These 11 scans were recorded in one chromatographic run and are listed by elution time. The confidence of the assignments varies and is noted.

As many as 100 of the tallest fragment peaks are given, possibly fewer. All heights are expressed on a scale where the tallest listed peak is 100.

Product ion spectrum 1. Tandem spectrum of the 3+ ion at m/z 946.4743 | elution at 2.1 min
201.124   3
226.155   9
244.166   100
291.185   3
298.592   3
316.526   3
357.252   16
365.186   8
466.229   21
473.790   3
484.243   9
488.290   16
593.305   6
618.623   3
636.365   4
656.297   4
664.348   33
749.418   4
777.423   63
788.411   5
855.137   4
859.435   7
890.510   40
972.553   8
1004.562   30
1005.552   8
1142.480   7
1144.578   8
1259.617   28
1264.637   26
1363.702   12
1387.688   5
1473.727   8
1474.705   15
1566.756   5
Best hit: GGHIDLAILGGMEVSQN(+0.98)GDLANWMIPK (strong, 95%)
Modified residues: deamidation on N17
Monoisotopic mass: 2836.3888 Da
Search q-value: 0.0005
Organism: Helicobacter pylori
Precursor neutral mass: 2836.401 Da
Order not fixed by the main ion series: G1-I4, D5-L6, M12-E13, G18-D19, N22-W23, P26-K27
Annotation: 244.166 y2, 357.252 y3, 488.290 y4, 788.411 y6, 859.435 y7, 972.553 y8, 1144.578 y10, 1259.617 y11, 1387.688 y12, 1474.705 y13, 365.186 b4, 593.305 b6, 664.348 b7, 777.423 b8, 890.510 b9, 1004.562 b11, 1264.637 b13, 1363.702 b14, 226.155 y2-H2O

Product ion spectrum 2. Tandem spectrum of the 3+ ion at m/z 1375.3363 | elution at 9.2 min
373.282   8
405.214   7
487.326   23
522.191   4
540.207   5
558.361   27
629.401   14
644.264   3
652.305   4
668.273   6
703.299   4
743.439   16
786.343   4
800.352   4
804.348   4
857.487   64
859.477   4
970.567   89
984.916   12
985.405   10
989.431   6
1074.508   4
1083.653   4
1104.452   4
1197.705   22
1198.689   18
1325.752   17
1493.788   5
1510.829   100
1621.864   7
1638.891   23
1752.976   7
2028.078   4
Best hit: NGTSGASGATGQN(+0.98)GQTYSEQAIQYLQGQQNILNNAANLLK (strong, 90%)
Modified residues: deamidation on N13
Monoisotopic mass: 4122.9843 Da
Organism: Helicobacter pylori
Precursor neutral mass: 4122.987 Da
Order not fixed by the main ion series: N1-A9, G11-Q12, G14-L25, G27-Q28, L38-K40
Annotation: 373.282 y3, 487.326 y4, 558.361 y5, 629.401 y6, 743.439 y7, 857.487 y8, 970.567 y9, 1083.653 y10, 1197.705 y11, 1325.752 y12, 1510.829 y14, 1638.891 y15, 703.299 b9, 804.348 b10, 989.431 b12, 1104.452 b13, 1493.788 y14-NH3, 1621.864 y15-NH3, 786.343 b10-H2O, 405.214 int. IQY

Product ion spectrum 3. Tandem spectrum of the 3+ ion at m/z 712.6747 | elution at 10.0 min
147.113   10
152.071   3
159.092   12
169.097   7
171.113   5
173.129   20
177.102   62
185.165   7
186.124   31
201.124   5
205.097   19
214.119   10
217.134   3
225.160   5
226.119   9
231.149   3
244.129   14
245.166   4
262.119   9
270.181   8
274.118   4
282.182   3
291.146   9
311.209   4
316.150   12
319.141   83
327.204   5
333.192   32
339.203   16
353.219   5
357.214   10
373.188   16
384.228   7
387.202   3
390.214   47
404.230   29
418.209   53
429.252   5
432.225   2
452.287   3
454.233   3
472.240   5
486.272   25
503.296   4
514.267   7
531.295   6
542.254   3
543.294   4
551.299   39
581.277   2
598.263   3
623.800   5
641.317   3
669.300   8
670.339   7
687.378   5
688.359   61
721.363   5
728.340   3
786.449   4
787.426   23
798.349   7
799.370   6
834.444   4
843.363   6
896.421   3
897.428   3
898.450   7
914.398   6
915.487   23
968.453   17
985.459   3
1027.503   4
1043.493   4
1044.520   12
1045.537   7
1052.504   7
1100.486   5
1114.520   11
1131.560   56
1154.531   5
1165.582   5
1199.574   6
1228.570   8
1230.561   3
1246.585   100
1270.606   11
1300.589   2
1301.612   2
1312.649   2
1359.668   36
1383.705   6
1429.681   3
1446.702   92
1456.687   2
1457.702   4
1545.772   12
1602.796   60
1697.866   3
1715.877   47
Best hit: VIYLAGGC(+57.02)FWGLEAYMER via the M+1 peak (weak, 45%); alternatively another sequence or form (weak, 55%)
Precursor neutral mass: 2135.002 Da (M+1 peak)
Annotation: 598.263 y4, 669.300 y5, 798.349 y6, 968.453 y8, 1154.531 y9, 1301.612 y10, 185.165 a2, 159.092 W immonium

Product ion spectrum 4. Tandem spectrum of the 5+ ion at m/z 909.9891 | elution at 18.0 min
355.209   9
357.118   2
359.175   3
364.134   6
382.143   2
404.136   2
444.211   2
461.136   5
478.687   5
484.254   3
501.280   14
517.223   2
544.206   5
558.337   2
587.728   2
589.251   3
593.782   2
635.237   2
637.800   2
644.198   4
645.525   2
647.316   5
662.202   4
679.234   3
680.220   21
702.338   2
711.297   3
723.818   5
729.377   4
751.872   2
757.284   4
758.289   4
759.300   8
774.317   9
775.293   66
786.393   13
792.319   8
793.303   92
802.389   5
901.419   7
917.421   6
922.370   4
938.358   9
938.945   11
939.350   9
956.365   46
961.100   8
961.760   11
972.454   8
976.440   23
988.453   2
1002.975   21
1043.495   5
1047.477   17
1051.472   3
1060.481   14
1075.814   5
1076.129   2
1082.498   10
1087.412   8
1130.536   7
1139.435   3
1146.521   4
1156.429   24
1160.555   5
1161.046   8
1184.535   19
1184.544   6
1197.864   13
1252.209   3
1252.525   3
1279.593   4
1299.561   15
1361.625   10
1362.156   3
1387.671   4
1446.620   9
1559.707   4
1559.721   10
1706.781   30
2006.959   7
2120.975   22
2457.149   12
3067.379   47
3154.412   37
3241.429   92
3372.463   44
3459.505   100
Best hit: EM(+15.99)N(+0.98)SSNLYMSMSSWC(+57.02)YTHSLDGAGLFLFDHAAEEYEHAK (moderate, 65%); alternatively EM(+15.99)NSSN(+0.98)LYMSMSSWC(+57.02)YTHSLDGAGLFLFDHAAEEYEHAK (very weak, 30%)
Organism: Helicobacter pylori
Precursor neutral mass: 4544.909 Da
Annotation under the best match: 355.209 y3, 484.254 y4, 647.316 y5, 976.440 y8, 1047.477 y9, 1184.535 y10, 1299.561 y11, 1446.620 y12, 723.818 y12 2+, 1559.707 y13, 1706.781 y14, 938.945 y16 2+, 1002.975 y18 2+, 1060.481 y19 2+, 1160.555 y21 2+, 2457.149 y22, 1279.593 y23 2+, 961.100 y25 3+, 3067.379 y26, 3154.412 y27, 3241.429 y28, 3372.463 y29, 3459.505 y30, 680.220 b6, 793.303 b7, 956.365 b8, 1087.412 b9, 901.419 y15-H2O 2+, 1051.472 y19-H2O 2+, 461.136 b4-H2O, 662.202 b6-H2O, 775.293 b7-H2O, 938.358 b8-H2O, 939.350 b8-NH3, 1156.429 b10-H2O, 364.134 int. YMS-H2O, 382.143 int. YMS

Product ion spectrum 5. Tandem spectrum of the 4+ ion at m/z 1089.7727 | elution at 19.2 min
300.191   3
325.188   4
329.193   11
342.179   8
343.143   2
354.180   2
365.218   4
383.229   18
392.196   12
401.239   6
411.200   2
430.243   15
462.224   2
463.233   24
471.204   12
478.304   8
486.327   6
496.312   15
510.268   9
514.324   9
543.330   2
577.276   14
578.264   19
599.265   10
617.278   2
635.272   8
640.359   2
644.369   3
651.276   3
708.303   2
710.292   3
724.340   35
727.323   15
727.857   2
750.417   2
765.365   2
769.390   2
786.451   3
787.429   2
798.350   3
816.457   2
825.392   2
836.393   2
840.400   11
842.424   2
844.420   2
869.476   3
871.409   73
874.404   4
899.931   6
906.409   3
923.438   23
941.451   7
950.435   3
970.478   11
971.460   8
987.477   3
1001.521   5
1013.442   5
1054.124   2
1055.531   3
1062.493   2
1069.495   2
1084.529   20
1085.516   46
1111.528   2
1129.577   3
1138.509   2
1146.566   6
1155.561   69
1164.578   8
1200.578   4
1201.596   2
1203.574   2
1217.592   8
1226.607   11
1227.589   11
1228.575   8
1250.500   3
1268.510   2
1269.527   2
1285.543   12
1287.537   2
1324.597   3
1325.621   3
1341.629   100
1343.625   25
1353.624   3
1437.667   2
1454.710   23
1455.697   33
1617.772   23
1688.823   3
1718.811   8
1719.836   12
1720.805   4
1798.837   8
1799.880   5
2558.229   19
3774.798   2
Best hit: VLSTIGSQTNYGTNTNFPNMQQQLTYLN(+0.98)AANVFFNAMNK (strong, 95%)
Modified residues: deamidation on N28
Monoisotopic mass: 4355.0627 Da
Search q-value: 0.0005
Precursor neutral mass: 4355.062 Da
Order not fixed by the main ion series: V1-S3, G6-N10, G12-F17, P18-L24, M37-K39
Annotation: 392.196 y3, 463.233 y4, 577.276 y5, 724.340 y6, 871.409 y7, 970.478 y8, 1084.529 y9, 1155.561 y10, 1226.607 y11, 1341.629 y12, 1454.710 y13, 727.857 y13 2+, 1617.772 y14, 1718.811 y15, 2558.229 y22, 300.191 b3, 401.239 b4, 514.324 b5, 1001.521 b10, 1164.578 b11, 1798.837 b17, 1324.597 y12-NH3, 1437.667 y13-NH3, 383.229 b4-H2O, 496.312 b5-H2O, 640.359 b7-H2O, 869.476 b9-H2O, 1146.566 b11-H2O, 486.327 a5, 1085.516 p-NH3 4+, 343.143 int. PNM, 471.204 int. PNMQ, 599.265 int. PNMQQ, 727.323 int. PNMQQQ

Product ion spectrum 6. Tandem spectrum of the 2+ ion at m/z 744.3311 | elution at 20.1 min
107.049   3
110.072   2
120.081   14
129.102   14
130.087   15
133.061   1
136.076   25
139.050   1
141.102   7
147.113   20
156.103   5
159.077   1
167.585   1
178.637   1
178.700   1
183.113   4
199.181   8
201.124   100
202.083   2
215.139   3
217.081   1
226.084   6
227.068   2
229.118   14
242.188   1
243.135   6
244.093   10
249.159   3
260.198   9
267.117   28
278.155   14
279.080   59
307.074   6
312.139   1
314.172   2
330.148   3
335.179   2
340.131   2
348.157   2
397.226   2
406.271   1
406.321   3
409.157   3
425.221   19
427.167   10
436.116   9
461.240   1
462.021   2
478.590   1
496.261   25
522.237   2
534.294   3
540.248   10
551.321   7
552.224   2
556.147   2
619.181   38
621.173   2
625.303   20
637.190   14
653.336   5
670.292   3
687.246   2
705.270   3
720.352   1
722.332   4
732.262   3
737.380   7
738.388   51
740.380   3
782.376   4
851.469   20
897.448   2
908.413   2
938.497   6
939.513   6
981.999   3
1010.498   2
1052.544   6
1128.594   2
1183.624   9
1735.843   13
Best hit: C(+39.99)YENSLLEAFMK (moderate, 75%); alternatively another sequence or form (very weak, 25%)
Precursor neutral mass: 1486.648 Da
Annotation: 147.113 y1, 278.155 y2, 425.221 y3, 496.261 y4, 625.303 y5, 738.388 y6, 851.469 y7, 938.497 y8, 1052.544 y9, 307.074 b2, 436.116 b3, 637.190 b5, 129.102 y1-H2O, 130.087 y1-NH3, 461.240 y8-NH3 2+, 619.181 b5-H2O, 732.262 b6-H2O, 279.080 a2, 183.113 int. SL-H2O, 201.124 int. SL, 202.083 int. NS, 215.139 int. LE-CO, 226.084 int. EN-H2O, 243.135 int. LE, 244.093 int. EN, 314.172 int. LEA, 348.157 int. EAF, 120.081 F immonium, 136.076 Y immonium

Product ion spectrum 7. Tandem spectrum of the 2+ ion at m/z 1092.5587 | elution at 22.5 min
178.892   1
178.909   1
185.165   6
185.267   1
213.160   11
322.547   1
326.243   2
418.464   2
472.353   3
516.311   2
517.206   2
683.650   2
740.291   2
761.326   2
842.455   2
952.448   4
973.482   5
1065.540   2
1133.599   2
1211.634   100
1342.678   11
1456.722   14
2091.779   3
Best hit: VLITDWNMPEMN(-17.03)GLDLVIK (very weak, 35%); alternatively another sequence or form (moderate, 65%)
Precursor neutral mass: 2183.103 Da
Annotation: 472.353 y4, 1211.634 y11, 1342.678 y12, 1456.722 y13, 213.160 b2, 326.243 b3, 973.482 b8, 185.165 a2, 517.206 int. TDWN

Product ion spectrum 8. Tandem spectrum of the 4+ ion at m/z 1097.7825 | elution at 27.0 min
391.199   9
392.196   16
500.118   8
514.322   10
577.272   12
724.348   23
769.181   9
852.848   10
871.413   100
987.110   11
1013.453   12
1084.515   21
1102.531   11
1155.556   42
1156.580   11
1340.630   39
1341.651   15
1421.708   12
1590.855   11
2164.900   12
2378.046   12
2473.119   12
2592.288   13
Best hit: ILSTIGSQTNYGTNTNFPNM(+15.99)QQQLTYLNAANVFFNAMNK via the M+3 peak (weak, 55%); alternatively another sequence or form (weak, 45%)
Precursor neutral mass: 4387.101 Da (M+3 peak)
Annotation: 392.196 y3, 577.272 y5, 724.348 y6, 871.413 y7, 1084.515 y9, 1155.556 y10, 1340.630 y12, 391.199 int. YLN

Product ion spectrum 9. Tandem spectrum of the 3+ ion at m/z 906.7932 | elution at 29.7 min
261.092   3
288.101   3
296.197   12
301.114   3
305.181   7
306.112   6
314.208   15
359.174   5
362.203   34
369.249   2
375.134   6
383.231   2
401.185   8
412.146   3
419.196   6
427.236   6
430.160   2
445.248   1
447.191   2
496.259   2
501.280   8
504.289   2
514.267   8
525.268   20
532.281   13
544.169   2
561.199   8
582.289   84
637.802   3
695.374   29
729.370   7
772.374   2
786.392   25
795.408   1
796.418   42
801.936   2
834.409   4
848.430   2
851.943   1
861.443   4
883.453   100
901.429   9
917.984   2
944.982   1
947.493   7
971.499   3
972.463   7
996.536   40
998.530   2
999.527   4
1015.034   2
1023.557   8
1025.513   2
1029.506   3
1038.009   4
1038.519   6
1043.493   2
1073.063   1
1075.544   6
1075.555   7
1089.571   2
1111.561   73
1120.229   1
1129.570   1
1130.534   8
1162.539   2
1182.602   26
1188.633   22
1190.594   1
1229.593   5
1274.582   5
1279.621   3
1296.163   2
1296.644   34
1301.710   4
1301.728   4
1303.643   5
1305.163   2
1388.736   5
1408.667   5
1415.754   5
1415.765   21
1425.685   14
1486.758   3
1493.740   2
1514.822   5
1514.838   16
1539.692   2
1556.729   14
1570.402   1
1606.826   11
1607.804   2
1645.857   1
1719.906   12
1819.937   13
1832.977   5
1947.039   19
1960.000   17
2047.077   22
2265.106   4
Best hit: GGTHLIQILNVM(+15.99)ENADLSTLGYGASK (moderate, 80%); alternatively GGTH(+15.99)LIQILNVMENADLSTLGYGASK (very weak, 10%)
Precursor neutral mass: 2717.358 Da
Annotation under the best match: 305.181 y3, 362.203 y4, 525.268 y5, 582.289 y6, 695.374 y7, 796.418 y8, 883.453 y9, 996.536 y10, 1111.561 y11, 1182.602 y12, 1296.644 y13, 1425.685 y14, 1279.621 y13-NH3, 1408.667 y14-NH3, 795.408 b15-H2O 2+, 301.114 int. NAD, 430.160 int. ENAD

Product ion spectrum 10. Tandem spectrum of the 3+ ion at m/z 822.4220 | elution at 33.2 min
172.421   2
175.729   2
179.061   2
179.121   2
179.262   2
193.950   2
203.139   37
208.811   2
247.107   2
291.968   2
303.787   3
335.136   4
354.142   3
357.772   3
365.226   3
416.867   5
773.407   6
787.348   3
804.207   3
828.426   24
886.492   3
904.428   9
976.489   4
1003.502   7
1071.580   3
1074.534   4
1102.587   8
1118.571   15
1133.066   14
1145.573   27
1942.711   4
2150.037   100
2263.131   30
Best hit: NGYLYHGVVAAFAESLREN(+0.98)GIAL (strong, 85%); alternatively another sequence or form (very weak, 15%)
Modified residues: deamidation on N19
Monoisotopic mass: 2464.2387 Da
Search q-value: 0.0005
Organism: Helicobacter pylori
Precursor neutral mass: 2464.244 Da
Order not fixed by the main ion series: N1-Y3, L4-V8, F12-A13, E14-S15, R17-G20, A22-L23
Annotation: 203.139 y2, 773.407 y7, 886.492 y8, 1102.587 y10, 335.136 b3, 904.428 b8, 1003.502 b9, 1074.534 b10, 1145.573 b11, 2150.037 b20, 2263.131 b21, 787.348 b7-H2O

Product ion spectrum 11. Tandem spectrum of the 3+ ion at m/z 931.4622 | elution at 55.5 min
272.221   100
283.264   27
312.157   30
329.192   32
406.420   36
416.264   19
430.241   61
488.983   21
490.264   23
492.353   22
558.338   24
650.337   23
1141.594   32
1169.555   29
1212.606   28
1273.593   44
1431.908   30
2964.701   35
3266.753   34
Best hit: ESFQAVLKDANDLSADFELEDHAVK via the M+1 peak (very weak, 25%); alternatively another sequence or form (moderate, 75%)
Precursor neutral mass: 2791.365 Da (M+1 peak)
Annotation: 1273.593 y11, 1169.555 b21 2+

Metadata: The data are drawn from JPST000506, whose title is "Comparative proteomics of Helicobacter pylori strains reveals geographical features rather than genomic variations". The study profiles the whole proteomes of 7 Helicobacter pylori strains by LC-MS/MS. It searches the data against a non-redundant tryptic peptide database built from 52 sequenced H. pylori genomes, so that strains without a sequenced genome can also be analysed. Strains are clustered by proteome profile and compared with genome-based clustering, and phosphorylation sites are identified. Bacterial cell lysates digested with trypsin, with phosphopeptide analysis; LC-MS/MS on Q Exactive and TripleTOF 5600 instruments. Digestion of the proteins employed trypsin.